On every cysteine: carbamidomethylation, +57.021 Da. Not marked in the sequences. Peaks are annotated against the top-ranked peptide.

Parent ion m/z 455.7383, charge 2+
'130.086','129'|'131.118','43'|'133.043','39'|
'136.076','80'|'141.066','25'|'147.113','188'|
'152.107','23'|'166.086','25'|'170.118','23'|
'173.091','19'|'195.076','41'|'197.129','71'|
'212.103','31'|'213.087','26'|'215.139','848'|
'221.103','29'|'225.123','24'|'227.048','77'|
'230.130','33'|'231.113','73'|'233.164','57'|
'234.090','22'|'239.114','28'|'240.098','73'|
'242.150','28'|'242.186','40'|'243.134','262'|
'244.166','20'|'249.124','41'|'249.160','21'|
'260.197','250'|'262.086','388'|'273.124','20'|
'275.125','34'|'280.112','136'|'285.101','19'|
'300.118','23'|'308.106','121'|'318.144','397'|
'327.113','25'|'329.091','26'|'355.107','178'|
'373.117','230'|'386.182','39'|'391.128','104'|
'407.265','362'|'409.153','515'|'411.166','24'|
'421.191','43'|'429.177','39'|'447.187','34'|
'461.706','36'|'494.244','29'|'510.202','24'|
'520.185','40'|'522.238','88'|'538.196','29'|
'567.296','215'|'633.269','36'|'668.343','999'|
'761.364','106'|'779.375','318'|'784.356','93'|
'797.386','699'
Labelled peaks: 147.113 is y1 | 260.197 is y2 | 407.265 is y3 | 567.296 is y4 | 668.343 is y5 | 797.386 is y6 | 243.134 is b2 | 130.086 is y1-NH3 | 242.186 is y2-H2O | 779.375 is y6-H2O | 225.123 is b2-H2O | 633.269 is b5-H2O | 215.139 is a2 | 234.090 is int(TC-CO) | 262.086 is int(TC) | 280.112 is int(CF-CO) | 308.106 is int(CF) | 373.117 is int(ETC-H2O) | 391.128 is int(ETC) | 409.153 is int(TCF) | 421.191 is int(CFL) | 522.238 is int(TCFL) | 538.196 is int(ETCF) | 133.043 is immonium C(cam)
Assignment: LETCFLK - confident
Mods: only the fixed ones
Chemical formula: C41H67N9O12S
Error: -1.0 ppm
Measured neutral mass: 909.462 Da
Residues the ladder does not order: none

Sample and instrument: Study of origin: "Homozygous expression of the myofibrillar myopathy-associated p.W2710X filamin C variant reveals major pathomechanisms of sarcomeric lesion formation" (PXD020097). Species: Mus musculus. Recorded for this sample: material: soleus muscle fiber sarcoplasm, laser-microdissected; extract: tryptic digest. Digest: trypsin. Spectrometer: Q Exactive.